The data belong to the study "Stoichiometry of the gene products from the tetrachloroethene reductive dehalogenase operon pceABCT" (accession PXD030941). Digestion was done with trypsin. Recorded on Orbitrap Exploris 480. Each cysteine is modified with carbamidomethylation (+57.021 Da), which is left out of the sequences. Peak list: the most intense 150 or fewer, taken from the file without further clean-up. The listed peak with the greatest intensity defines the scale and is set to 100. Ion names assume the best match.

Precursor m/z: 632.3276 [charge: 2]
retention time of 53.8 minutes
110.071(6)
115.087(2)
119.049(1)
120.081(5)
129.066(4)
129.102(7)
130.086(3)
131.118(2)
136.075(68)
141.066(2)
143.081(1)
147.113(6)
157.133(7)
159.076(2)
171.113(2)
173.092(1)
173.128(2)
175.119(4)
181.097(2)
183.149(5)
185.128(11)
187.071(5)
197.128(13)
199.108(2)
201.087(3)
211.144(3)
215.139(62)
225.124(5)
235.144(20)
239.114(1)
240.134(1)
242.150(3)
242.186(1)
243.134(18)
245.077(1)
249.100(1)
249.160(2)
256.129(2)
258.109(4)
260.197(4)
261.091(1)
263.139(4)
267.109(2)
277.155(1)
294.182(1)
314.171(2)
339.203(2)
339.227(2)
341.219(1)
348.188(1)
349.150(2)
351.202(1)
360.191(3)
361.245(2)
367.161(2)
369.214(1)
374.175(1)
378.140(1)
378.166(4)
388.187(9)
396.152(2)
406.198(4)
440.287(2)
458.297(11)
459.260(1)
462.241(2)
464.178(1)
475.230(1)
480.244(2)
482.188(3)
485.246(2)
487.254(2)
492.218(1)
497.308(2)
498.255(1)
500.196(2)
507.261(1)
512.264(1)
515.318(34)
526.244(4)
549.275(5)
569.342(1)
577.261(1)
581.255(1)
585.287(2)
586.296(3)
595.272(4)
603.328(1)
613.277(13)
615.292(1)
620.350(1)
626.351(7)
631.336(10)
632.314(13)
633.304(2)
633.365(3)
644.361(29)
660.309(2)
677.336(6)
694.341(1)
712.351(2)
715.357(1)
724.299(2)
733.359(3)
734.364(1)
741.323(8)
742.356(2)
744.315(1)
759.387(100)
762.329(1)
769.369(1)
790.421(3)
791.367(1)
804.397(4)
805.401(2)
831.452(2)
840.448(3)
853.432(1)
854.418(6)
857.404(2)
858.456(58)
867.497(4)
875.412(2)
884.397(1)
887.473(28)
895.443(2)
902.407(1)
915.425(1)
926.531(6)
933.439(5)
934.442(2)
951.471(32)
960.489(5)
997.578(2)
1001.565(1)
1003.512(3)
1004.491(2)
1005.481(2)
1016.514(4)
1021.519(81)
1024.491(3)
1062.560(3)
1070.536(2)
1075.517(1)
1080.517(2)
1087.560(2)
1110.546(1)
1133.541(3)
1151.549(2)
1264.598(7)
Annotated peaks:
mz,ion
147.11,y1
260.20,y2
361.25,y3
458.30,y4
515.32,y5
644.36,y6
759.39,y7
858.46,y8
1021.52,y9
243.13,b2
406.20,b3
129.10,y1-18
130.09,y1-17
242.19,y2-18
440.29,y4-18
497.31,y5-18
249.16,y5-18^2+
626.35,y6-18
314.17,y6-17^2+
742.36,y7-17
840.45,y8-18
1003.51,y9-18
1004.49,y9-17
225.12,b2-18
388.19,b3-18
487.25,b4-18
215.14,a2
159.08,internal-EG-28
171.11,internal-PT-28
181.10,internal-PT-18
187.07,internal-EG
199.11,internal-PT
235.14,internal-YV-28
245.08,internal-DE
256.13,internal-GPT
263.14,internal-YV
277.16,internal-IY
369.21,internal-GPTL
378.17,internal-YVD
136.08,immonium Y
Likeliest peptide: EIYVDEGPTLK [confident]
Formula: C57H90N12O20 | Calculated monoisotopic mass: 1262.6394 Da | Precursor mass error: +1.0 ppm | Share of listed intensity explained: 62% | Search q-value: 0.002 | Residues the ladder does not order: E1-I2